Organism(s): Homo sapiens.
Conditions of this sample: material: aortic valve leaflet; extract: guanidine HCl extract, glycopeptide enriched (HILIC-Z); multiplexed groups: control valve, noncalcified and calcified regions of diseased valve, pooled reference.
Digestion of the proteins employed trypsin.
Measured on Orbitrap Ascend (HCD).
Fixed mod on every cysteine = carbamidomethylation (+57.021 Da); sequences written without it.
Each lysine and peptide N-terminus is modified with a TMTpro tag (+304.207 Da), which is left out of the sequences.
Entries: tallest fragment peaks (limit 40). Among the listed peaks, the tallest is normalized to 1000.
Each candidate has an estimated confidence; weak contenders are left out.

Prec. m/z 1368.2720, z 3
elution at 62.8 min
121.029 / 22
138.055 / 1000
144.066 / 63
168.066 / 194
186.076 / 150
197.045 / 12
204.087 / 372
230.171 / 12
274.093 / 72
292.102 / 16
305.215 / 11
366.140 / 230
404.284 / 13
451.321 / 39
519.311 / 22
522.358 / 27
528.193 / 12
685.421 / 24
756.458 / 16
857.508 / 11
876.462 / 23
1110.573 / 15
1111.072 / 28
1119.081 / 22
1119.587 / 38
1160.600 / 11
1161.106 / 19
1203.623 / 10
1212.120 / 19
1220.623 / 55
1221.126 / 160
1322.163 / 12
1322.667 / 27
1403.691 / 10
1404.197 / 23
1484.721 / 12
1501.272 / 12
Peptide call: VDLEDFENNTAYAK plus an N-glycan near 1865 Da; its composition is open, taking the precursor as the M+1 isotope peak
Certainty: 0.90
Neutral mass: 4101.794 Da
What each peak is: 451.321: y1, 522.358: y2, 685.421: y3, 756.458: y4, 857.508: y5, 404.284: b1, 519.311: b2, 876.462: b5, 138.055: HexNAc fragment, 144.066: HexNAc fragment, 168.066: HexNAc-2H2O, 186.076: HexNAc-H2O, 204.087: HexNAc, 366.140: HexHexNAc, 528.193: Hex2HexNAc, 1119.081: Y0²⁺, 1220.623: Y1²⁺, 1322.163: Y2²⁺, 305.215: tag ion, 1119.587: Y0²⁺+i, 1322.667: Y2²⁺+i